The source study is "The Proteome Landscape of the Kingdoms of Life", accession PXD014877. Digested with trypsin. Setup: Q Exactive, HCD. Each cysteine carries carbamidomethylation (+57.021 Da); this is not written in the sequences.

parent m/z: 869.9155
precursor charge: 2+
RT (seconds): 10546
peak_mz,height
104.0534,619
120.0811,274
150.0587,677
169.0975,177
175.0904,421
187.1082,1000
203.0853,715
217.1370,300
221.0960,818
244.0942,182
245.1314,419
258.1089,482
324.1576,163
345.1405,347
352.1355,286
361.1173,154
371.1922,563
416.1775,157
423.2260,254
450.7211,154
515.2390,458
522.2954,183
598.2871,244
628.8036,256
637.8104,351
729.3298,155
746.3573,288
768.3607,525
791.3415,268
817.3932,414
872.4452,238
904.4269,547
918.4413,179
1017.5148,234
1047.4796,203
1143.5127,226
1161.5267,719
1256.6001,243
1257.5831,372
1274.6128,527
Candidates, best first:
1. QELPFMATENIIMAM | almost certain, 99%
Formula: C76H123N17O23S3; Bonds covered: 11 of 14; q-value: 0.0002; Termini: one end was not made by the enzyme; Residues whose order the peaks leave open: Q1-E2, P4-M6
Peak assignments:
150.0587,y1
221.0960,y2
352.1355,y3
258.1089,b2
371.1922,b3
746.3573,b6
817.3932,b7
918.4413,b8
1047.4796,b9
1161.5267,b10
1274.6128,b11
203.0853,y2-18
904.4269,y8-18
598.2871,b5-17
729.3298,b6-17
1143.5127,b10-18
1256.6001,b11-18
1257.5831,b11-17
244.0942,internal EN
245.1314,internal PF
345.1405,internal TEN
416.1775,internal ATEN
104.0534,imm M
120.0811,imm F